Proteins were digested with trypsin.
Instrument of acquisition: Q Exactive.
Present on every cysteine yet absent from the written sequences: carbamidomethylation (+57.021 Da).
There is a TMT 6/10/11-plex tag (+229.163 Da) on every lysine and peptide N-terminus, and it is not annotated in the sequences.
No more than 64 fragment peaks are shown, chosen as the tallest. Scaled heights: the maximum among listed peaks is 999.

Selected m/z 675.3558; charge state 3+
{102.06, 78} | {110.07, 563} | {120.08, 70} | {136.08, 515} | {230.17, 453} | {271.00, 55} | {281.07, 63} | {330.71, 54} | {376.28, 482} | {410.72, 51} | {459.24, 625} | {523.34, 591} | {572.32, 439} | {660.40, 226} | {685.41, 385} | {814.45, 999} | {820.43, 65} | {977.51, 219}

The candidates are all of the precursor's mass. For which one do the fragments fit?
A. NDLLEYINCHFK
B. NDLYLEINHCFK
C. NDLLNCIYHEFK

Candidate A. Count the b and y ions that match: 11 for A, 7 for B and 5 for C.

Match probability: 0.99
Assigned peaks:
imm. E 102.06
imm. H 110.07
imm. F 120.08
imm. Y 136.08
cleaved tag 230.17
y(3)++ 330.71
y(1)+ 376.28
y(4)++ 410.72
b(2)+ 459.24
y(2)+ 523.34
b(3)+ 572.32
y(3)+ 660.40
b(4)+ 685.41
b(5)+ 814.45
y(4)+ 820.43
b(6)+ 977.51